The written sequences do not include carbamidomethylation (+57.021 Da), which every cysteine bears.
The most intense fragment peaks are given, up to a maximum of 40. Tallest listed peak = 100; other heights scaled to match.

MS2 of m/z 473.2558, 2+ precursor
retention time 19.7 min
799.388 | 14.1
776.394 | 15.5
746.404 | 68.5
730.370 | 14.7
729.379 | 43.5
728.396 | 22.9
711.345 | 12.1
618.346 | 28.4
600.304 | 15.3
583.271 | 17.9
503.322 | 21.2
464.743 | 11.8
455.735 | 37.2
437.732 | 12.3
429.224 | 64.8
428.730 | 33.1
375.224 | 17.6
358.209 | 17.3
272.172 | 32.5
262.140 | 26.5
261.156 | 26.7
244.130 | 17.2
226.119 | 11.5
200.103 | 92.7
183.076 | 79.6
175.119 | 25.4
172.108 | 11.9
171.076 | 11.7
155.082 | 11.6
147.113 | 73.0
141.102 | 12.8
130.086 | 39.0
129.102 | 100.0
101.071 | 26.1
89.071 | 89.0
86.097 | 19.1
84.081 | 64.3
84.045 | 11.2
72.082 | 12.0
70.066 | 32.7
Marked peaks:
147.113 → y1 +K
262.140 → y2 +D
375.224 → y3 +L
503.322 → y4 +K
618.346 → y5 +D
746.404 → y6 +Q
437.732 → y7++ +Q
200.103 → b2 +AQ
799.388 → b7
129.102 → y1-H2O
130.086 → y1-NH3
244.130 → y2-H2O
728.396 → y6-H2O
729.379 → y6-NH3
428.730 → y7-H2O++
429.224 → y7-NH3++
183.076 → b2-NH3
172.108 → a2
464.743 → parent-NH3++
84.045 → imm. Q-NH3
84.081 → imm. K-NH3
86.097 → imm. L/I
101.071 → imm. Q
Leading candidate: AQQDKLDK - high
PTMs: none; Elemental formula: C39H68N12O15; Theoretical neutral mass: 944.4927 Da; Intensity explained: 69%; From protein: Structural maintenance of chromosomes protein 4 (SMC4, Q9NTJ3); Protein positions: 901-908; Species: Homo sapiens; Observed mass: 944.497 Da; Order taken from the database: none

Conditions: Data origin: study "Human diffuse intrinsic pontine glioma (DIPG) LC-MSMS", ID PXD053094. Source species: Homo sapiens. The sample: material: anti-Flag immunoprecipitate from whole-cell lysate; extract: Flag affinity pull-down, SDS-PAGE gel bands. Proteins were proteolysed with trypsin. Note that the data were acquired on Q Exactive HF with HCD fragmentation.